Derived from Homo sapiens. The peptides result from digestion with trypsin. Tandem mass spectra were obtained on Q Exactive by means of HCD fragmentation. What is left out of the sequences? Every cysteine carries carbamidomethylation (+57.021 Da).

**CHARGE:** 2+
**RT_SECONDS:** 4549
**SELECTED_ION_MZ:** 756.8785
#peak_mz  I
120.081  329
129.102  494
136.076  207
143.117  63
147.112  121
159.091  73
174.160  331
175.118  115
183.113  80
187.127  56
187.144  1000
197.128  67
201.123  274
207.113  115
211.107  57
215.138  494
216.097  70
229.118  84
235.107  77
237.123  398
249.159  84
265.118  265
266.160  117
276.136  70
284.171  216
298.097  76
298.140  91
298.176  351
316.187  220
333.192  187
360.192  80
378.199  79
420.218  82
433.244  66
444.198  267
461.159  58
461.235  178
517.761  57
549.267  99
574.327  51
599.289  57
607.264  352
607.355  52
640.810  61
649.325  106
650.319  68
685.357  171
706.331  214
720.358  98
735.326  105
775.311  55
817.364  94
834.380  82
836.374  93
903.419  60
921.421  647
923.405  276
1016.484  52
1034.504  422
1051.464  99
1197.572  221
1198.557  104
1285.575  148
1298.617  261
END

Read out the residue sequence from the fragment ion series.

The precursor at m/z 756.8785, charge 2+, has a neutral mass of 1511.742 Da.

Take water plus a proton (19.018) as the start and read the y series from the C-terminus:
y1 147.112: +128.094 = K
y2 284.171: +137.059 = H
y3 444.198: +160.027 = C(+57.02)
y4 607.264: +163.066 = Y
y5 706.331: +99.067 = V
y7 921.421: +215.090 = a mass that would fit N + T, or Q + S
y8 1034.504: +113.083 = L/I
y9 1197.572: +163.068 = Y
y10 1298.617: +101.045 = T
Intact peptide (MH+) less the final y ion: 214.13 = a mass that would fit L/I + T

The b series is read from the N-terminus and starts from a proton (1.007):
b2 215.138: +214.131 = a mass that would fit L/I + T
b3 316.187: +101.049 = T

The steps fix <gap 214.131>TYL<gap 215.090>VYCHK, where a mass stands for residues that they leave open. Any L could be I.

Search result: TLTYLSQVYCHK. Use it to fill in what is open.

TL weighs 214.132, for the gap of 214.131.
SQ weighs 215.091, for the gap of 215.090.
The whole peptide comes to 1511.744 Da, against 1511.742 measured.

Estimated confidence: confident
Fragment assignments: 129.102 = y1-H2O+; 136.076 = imm(Y); 147.112 = y1+; 183.113 = internal-LS-H2O; 187.144 = a2+; 197.128 = b2-H2O+; 201.123 = internal-LS; 215.138 = b2+; 216.097 = internal-SQ; 237.123 = internal-TY-CO; 265.118 = internal-TY; 266.160 = y2-H2O+; 284.171 = y2+; 298.097 = internal-CH; 298.176 = b3-H2O+; 316.187 = b3+; 360.192 = internal-LTY-H2O; 378.199 = internal-LTY; 444.198 = y3+; 461.159 = internal-YCH; 461.235 = b4-H2O+; 517.761 = y8++; 574.327 = b5-H2O+; 599.289 = y9++; 607.264 = y4+; 640.810 = y10-H2O++; 706.331 = y5+; 817.364 = y6-NH3+; 903.419 = y7-H2O+; 921.421 = y7+; 1034.504 = y8+; 1197.572 = y9+; 1298.617 = y10+